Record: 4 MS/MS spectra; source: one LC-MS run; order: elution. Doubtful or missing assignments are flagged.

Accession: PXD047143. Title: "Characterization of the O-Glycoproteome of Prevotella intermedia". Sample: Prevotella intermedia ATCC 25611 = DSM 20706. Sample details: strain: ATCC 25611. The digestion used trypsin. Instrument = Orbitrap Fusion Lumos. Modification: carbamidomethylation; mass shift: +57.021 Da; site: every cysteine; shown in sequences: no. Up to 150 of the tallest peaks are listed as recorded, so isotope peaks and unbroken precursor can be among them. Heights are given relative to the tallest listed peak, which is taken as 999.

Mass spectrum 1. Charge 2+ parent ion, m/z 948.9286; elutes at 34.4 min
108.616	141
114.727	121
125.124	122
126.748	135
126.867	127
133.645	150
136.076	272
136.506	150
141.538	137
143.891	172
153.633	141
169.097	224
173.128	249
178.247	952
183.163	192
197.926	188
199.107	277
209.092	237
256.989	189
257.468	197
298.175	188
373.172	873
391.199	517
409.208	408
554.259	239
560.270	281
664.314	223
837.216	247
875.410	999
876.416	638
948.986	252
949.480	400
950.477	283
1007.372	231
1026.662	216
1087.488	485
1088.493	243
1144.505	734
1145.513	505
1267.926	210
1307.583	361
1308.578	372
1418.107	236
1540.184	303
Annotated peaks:
* 664.314 = y6
* 875.410 = y8 +PN
* 1087.488 = y10 +PD
* 1144.505 = y11 +G
* 1307.583 = y12 +Y
* 209.092 = b2-H2O
* 409.208 = b4-H2O
* 199.107 = a2
* 298.175 = PLS internal
* 136.076 = imm(Y)
* 876.416 = y8 isotope
* 1088.493 = y10 isotope
* 1145.513 = y11 isotope
* 1308.578 = y12 isotope
First choice: EPLSYYGPDPNGE[Methyl]ETSK, probability 20%; alternatively EPLSYYGPDPNGEE[Methyl]TSK, probability 20%
The fragments leave the site open.

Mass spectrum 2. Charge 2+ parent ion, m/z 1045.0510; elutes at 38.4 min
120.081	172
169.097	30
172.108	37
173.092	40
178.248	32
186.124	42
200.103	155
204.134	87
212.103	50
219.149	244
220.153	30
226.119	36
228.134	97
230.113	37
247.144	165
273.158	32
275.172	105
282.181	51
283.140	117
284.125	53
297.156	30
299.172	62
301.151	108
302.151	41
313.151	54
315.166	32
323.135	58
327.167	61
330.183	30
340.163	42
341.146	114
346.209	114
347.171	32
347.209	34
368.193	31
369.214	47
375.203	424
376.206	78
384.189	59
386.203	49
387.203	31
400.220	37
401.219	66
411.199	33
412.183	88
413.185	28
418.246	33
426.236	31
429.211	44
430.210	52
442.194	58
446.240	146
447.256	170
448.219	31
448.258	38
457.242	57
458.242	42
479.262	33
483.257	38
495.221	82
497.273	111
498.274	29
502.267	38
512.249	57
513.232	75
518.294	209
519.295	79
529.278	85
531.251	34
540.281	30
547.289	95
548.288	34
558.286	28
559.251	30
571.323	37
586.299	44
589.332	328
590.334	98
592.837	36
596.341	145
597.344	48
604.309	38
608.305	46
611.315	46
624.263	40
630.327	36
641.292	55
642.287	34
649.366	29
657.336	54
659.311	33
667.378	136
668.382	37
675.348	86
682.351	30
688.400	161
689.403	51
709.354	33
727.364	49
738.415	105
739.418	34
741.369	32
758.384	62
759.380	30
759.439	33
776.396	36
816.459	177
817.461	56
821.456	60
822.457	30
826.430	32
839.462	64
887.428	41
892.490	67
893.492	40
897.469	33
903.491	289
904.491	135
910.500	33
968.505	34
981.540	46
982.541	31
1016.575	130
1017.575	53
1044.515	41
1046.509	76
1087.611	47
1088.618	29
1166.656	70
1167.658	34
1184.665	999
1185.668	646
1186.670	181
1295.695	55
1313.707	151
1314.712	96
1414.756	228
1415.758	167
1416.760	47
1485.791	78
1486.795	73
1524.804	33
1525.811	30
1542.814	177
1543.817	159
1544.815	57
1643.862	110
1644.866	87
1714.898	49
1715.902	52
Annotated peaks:
* 204.134 = y2 +GK
* 275.172 = y3 +A
* 346.209 = y4 +A
* 447.256 = y5 +T
* 518.294 = y6 +A
* 589.332 = y7 +A
* 688.400 = y8 +V
* 759.439 = y9 +A
* 816.459 = y10 +G
* 903.491 = y11 +S
* 1016.575 = y12 +L
* 1087.611 = y13 +A
* 1184.665 = y14 +P
* 592.837 = y14(2+)
* 1313.707 = y15 +E
* 1414.756 = y16 +T
* 1485.791 = y17 +A
* 1542.814 = y18 +G
* 1643.862 = y19 +T
* 1714.898 = y20 +A
* 247.144 = b2 +FV
* 375.203 = b3 +Q
* 446.240 = b4 +A
* 547.289 = b5 +T
* 604.309 = b6 +G
* 675.348 = b7 +A
* 776.396 = b8 +T
* 186.124 = y2-H2O
* 571.323 = y7-H2O
* 1166.656 = y14-H2O
* 1295.695 = y15-H2O
* 1524.804 = y18-H2O
* 429.211 = b4-NH3
* 529.278 = b5-H2O
* 586.299 = b6-H2O
* 657.336 = b7-H2O
* 758.384 = b8-H2O
* 887.428 = b9-H2O
* 219.149 = a2
* 418.246 = a4
* 519.295 = a5
* 169.097 = PA internal
* 172.108 = QA-CO internal
* 173.092 = AT internal
* 200.103 = QA internal
* 212.103 = ATG-H2O internal
* 228.134 = VQ internal
* 230.113 = ATG internal
* 282.181 = PAL internal
* 283.140 = QAT-H2O internal
* 299.172 = VQA internal
* 301.151 = QAT internal
* 315.166 = SGAV internal
* 369.214 = PALS internal
* 400.220 = VQAT internal
* 426.236 = PALSG internal
* 497.273 = PALSGA internal
* 120.081 = imm(F)
* 220.153 = a2 isotope
* 302.151 = QAT internal isotope
* 347.209 = y4 isotope
* 376.206 = b3 isotope
* 448.258 = y5 isotope
* 498.274 = PALSGA internal isotope
* 548.288 = b5 isotope
* 590.334 = y7 isotope
* 689.403 = y8 isotope
* 817.461 = y10 isotope
* 904.491 = y11 isotope
* 1017.575 = y12 isotope
* 1088.618 = y13 isotope
* 1167.658 = y14-H2O isotope
* 1185.668 = y14 isotope
* 1186.670 = y14 2nd isotope
* 1314.712 = y15 isotope
* 1415.758 = y16 isotope
* 1416.760 = y16 2nd isotope
* 1486.795 = y17 isotope
* 1525.811 = y18-H2O isotope
* 1543.817 = y18 isotope
* 1544.815 = y18 2nd isotope
* 1644.866 = y19 isotope
* 1715.902 = y20 isotope
First choice: FVQATGATEPALSGAVAATAAGK, probability 99%

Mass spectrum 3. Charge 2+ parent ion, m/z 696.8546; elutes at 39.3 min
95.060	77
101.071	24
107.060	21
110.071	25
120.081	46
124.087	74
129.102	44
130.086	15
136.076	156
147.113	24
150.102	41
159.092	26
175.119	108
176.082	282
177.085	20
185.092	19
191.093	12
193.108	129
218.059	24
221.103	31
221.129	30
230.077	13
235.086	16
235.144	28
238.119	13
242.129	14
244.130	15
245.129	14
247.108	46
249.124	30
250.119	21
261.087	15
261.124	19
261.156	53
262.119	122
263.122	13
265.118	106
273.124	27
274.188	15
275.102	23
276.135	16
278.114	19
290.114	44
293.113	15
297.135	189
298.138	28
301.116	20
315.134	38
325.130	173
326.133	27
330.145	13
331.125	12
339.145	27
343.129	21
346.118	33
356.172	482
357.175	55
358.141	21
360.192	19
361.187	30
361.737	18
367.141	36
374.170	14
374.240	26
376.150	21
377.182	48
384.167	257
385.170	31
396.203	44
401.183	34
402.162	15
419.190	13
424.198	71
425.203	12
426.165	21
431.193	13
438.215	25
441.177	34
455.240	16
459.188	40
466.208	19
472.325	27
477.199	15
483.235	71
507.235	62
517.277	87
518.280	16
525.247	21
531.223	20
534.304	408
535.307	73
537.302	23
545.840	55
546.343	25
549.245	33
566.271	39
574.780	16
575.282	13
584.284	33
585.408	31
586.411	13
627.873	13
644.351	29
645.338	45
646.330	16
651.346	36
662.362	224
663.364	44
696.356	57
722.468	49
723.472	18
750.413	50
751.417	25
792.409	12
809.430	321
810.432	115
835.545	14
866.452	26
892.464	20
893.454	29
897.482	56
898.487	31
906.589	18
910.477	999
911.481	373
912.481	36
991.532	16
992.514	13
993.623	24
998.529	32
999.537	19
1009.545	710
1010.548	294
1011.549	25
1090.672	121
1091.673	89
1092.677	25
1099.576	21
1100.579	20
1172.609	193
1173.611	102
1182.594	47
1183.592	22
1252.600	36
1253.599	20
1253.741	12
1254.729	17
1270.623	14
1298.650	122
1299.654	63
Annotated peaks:
* 147.113 = y1 +K
* 261.156 = y2 +N
* 374.240 = y3 +I
* 537.302 = y4 +Y
* 651.346 = y5 +N
* 750.413 = y6 +V
* 897.482 = y7 +F
* 998.529 = y8 +T
* 1099.576 = y9 +T
* 293.113 = b2 +EY
* 129.102 = y1-H2O
* 130.086 = y1-NH3
* 244.130 = y2-NH3
* 275.102 = b2-H2O
* 376.150 = b3-H2O
* 477.199 = b4-H2O
* 265.118 = a2
* 120.081 = imm(F)
* 136.076 = imm(Y)
* 751.417 = y6 isotope
* 898.487 = y7 isotope
* 999.537 = y8 isotope
* 1100.579 = y9 isotope
First choice: EYTTFVNYINK picked at isotope +1, probability 90%

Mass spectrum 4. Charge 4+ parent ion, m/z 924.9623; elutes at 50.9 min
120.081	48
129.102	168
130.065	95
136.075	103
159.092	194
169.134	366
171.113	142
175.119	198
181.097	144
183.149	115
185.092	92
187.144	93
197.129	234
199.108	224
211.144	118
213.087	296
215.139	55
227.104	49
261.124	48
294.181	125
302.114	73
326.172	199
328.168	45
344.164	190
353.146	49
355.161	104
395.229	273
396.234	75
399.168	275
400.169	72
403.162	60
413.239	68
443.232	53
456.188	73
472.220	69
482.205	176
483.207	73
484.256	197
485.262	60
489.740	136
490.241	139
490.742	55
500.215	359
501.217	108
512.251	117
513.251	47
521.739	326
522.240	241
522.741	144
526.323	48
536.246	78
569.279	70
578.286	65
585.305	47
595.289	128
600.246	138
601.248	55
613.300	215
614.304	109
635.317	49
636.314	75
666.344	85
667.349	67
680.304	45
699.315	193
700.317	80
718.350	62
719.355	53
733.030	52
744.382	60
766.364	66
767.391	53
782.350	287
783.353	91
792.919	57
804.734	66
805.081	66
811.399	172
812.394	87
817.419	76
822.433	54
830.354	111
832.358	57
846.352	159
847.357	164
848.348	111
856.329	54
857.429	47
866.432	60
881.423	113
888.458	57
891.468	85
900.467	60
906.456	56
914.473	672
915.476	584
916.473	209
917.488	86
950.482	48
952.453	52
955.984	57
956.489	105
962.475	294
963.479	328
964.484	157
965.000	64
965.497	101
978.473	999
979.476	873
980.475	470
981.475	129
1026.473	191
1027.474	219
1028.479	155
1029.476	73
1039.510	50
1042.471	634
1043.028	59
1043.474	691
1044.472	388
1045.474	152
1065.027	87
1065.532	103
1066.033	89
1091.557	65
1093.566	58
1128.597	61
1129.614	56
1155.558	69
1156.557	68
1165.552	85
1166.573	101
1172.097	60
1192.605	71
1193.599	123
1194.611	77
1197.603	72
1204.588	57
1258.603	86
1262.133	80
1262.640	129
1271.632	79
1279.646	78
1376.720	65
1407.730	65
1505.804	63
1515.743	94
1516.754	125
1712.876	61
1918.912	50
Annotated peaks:
* 175.119 = y1 +R
* 600.246 = y4 +YM[Oxidation]D
* 699.315 = y5 +V
* 830.354 = y6 +M
* 1026.473 = y8 +PV
* 962.475 = y23(3+)
* 211.144 = b2 +IP
* 326.172 = b3 +D
* 512.251 = b4 +W
* 613.300 = b5 +T
* 811.399 = b7 +PT
* 1027.474 = b9 +SE
* 536.246 = y4-CH4SO
* 635.317 = y5-CH4SO
* 767.391 = y13-H2O(2+)
* 595.289 = b5-H2O
* 183.149 = a2
* 484.256 = a4
* 585.305 = a5
* 136.075 = imm(Y)
* 159.092 = imm(W)
* 485.262 = a4 isotope
* 513.251 = b4 isotope
* 601.248 = y4 isotope
* 614.304 = b5 isotope
* 700.317 = y5 isotope
* 1028.479 = b9 isotope
* 1029.476 = b9 2nd isotope
First choice: IPDWTPTSEQLRNEKWYPTITIPVMVYM[Oxidation]DR picked at isotope +1, probability 85%